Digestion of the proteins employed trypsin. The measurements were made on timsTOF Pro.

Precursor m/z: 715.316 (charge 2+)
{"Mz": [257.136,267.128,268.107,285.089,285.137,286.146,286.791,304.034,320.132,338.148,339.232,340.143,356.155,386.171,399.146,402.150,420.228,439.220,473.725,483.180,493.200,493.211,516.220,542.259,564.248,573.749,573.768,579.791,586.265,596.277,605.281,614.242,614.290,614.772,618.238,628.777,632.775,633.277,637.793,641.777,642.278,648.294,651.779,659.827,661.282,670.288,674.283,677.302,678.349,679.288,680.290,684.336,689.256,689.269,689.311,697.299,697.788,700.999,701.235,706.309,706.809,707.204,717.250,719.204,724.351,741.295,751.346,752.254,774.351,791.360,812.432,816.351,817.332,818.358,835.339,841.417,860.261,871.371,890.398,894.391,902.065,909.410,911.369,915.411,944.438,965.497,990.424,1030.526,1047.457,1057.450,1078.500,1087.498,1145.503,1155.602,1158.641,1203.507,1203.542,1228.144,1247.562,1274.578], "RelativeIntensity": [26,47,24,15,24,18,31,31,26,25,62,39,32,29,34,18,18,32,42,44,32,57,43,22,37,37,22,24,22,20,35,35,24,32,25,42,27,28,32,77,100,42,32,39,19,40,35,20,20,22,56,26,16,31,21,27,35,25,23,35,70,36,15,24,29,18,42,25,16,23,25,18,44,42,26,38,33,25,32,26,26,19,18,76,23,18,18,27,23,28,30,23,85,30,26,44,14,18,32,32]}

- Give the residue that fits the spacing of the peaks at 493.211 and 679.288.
  Here the gap is 186.077, a match for tryptophan (W) with its residue mass of 186.079.

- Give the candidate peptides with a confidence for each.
  #1 FHTEVHWHEAH (99%)

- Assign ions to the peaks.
  - 257.136: a2
- 267.128: b2-H2O
- 285.137: b2
- 338.148: y3-H2O
- 340.143: y5(2+)
- 356.155: y3
- 493.211: y4
- 564.248: y9-H2O(2+)
- 596.277: b5-H2O
- 614.290: b5
- 628.777: b10-H2O(2+)
- 632.775: y10-H2O(2+)
- 633.277: y10-H2O(2+) isotope
- 637.793: b10(2+)
- 641.777: y10(2+)
- 642.278: y10(2+) isotope
- 661.282: y5-H2O
- 679.288: y5
- 706.309: prec-H2O(2+)
- 706.809: prec-NH3(2+)
- 751.346: b6
- 816.351: y6
- 915.411: y7
- 1145.503: y9
- 1203.542: b9
- 1274.578: b10

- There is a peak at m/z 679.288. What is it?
  That's y5 at m/z 679.288, in other words the last 5 residues (WHEAH), charge 1+.

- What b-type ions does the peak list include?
  b2, b5, b6, b9 and b10.

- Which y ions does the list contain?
  y3, y4, y5, y6, y7, y9 and y10.

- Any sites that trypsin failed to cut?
  None were missed.